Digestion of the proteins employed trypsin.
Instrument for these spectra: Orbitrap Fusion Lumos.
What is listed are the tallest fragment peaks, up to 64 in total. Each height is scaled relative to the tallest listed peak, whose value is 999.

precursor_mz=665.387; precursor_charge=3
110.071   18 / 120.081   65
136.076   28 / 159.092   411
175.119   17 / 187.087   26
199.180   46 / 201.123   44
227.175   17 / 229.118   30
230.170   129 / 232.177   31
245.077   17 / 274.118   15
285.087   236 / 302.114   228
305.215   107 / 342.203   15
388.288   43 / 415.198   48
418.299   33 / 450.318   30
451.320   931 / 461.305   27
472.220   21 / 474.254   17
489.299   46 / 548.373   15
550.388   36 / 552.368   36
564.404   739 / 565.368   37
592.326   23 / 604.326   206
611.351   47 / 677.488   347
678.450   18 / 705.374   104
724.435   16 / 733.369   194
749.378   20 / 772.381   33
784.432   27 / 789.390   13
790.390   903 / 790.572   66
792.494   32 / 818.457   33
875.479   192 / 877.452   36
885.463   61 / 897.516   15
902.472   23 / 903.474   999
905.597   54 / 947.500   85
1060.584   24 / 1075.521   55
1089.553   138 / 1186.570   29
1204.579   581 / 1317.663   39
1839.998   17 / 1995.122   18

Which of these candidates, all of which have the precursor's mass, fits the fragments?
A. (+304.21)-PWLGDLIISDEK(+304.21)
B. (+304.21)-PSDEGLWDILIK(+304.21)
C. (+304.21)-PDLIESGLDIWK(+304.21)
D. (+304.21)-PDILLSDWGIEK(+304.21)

(+304.21)-PSDEGLWDILIK(+304.21), candidate B.

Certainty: 99%
Identified fragments:
451.320: y1+ +K(+304.21)
564.404: y2+ +I
677.488: y3+ +L
790.572: y4+ +I
905.597: y5+ +D
489.299: b2+ +(+304.21)-PS
604.326: b3+ +D
733.369: b4+ +E
790.390: b5+ +G
903.474: b6+ +L
1089.553: b7+ +W
1204.579: b8+ +D
1317.663: b9+ +I
772.381: b5-H2O+
885.463: b6-H2O+
1186.570: b8-H2O+
461.305: a2+
705.374: a4+
875.479: a6+
199.180: internal IL-CO
201.123: internal DI-CO
227.175: internal IL
229.118: internal DI
245.077: internal DE
274.118: internal WD-CO
302.114: internal WD
342.203: internal DIL
415.198: internal LWD
472.220: internal GLWD
159.092: Imm-W
305.215: cleaved tag